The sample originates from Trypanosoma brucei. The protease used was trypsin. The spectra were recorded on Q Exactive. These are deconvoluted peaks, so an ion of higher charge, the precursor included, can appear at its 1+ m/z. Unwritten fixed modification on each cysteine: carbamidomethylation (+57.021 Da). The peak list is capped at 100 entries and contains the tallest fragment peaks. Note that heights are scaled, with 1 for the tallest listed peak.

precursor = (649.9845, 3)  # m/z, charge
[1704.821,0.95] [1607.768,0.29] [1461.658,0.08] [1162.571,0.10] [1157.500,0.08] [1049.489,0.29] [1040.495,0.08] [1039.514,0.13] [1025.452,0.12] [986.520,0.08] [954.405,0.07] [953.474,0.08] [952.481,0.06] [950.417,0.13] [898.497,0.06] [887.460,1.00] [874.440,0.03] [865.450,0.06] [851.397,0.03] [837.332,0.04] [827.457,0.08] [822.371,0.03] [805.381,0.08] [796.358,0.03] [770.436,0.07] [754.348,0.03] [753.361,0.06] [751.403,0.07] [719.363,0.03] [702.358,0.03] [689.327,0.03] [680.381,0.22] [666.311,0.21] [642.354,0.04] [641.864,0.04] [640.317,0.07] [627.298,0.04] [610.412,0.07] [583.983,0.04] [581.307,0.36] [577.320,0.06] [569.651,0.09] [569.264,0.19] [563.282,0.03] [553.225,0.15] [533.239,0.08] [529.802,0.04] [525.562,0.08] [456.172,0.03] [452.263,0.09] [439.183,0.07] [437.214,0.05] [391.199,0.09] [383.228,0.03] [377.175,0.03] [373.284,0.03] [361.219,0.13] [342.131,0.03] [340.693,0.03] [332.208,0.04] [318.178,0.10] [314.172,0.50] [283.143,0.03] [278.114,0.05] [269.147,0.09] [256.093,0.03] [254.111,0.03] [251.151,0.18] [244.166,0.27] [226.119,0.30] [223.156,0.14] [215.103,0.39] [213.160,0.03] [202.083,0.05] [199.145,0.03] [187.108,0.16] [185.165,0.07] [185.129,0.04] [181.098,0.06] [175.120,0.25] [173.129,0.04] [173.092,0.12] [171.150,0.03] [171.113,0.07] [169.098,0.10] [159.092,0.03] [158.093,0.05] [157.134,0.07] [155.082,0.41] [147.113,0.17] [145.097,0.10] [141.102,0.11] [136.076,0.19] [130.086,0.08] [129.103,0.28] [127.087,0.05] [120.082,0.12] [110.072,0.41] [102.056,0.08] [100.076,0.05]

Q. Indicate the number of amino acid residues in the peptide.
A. The peptide is 19 residues long.

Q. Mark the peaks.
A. 147.113 -> y1+ +K; 244.166 -> y2+ +P; 452.263 -> y4+ +AH; 581.307 -> y5+ +E; 680.381 -> y6+ +V; 340.693 -> y6++; 751.403 -> y7+ +A; 865.450 -> y8+ +N; 952.481 -> y9+ +S; 1039.514 -> y10+ +S; 1607.768 -> y15+; 1704.821 -> y16+ +P; 173.092 -> b2+ +AT; 796.358 -> b8+; 129.103 -> y1-H2O+; 130.086 -> y1-NH3+; 155.082 -> b2-H2O+; 226.119 -> b3-H2O+; 145.097 -> a2+; 342.131 -> internal-PED; 437.214 -> internal-VEAH; 439.183 -> internal-PPED; 456.172 -> internal-PEDN; 553.225 -> internal-PPEDN; 666.311 -> internal-PPEDNI; 102.056 -> Imm-E; 110.072 -> Imm-H

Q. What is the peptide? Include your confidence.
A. ATAPPEDNISSNAVEAHPK (confidence 0.99)

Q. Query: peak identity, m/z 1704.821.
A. m/z 1704.821 is due to y16+, that is, the last 16 residues (PPEDNISSNAVEAHPK), charge 1+.